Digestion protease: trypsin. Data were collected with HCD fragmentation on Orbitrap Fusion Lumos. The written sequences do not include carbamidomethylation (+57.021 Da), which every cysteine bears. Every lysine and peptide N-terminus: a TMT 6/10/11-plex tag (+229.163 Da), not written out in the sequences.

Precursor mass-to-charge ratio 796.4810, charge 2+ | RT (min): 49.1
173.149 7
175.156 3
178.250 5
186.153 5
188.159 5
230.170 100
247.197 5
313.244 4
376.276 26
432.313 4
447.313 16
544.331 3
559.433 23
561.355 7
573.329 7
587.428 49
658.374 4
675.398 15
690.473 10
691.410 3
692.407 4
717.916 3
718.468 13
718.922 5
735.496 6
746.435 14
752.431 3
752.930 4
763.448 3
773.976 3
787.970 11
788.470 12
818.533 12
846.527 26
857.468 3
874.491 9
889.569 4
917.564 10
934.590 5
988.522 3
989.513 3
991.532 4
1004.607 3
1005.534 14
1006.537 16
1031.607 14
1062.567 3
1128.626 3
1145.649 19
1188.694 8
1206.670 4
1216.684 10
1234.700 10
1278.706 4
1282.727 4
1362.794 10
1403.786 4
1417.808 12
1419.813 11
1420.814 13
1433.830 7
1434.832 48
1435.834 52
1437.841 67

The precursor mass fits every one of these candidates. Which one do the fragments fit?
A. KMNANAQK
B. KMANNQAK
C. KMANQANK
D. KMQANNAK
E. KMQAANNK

The answer is D. Series b and y, matched ions: 6 for A, 9 for B, 8 for C, 15 for D and 10 for E.

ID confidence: 99%
Fragment annotation: intact tag = 230.17; y1 = 376.28; y2 = 447.31; y3-NH3 = 544.33; a1 = 559.43; y3 = 561.36; b6++ = 573.33; b1 = 587.43; y4-NH3 = 658.37; y4 = 675.40; a2 = 690.47; b2 = 718.47; y5 = 746.44; precursor-NH3++ = 787.97; precursor-NH3++ iso1 = 788.47; a3 = 818.53; b3 = 846.53; y6-NH3 = 857.47; y6 = 874.49; a4 = 889.57; b4 = 917.56; y7 = 1005.53; y7 iso1 = 1006.54; b5 = 1031.61; b6-NH3 = 1128.63; b6 = 1145.65; a7 = 1188.69; b7 = 1216.68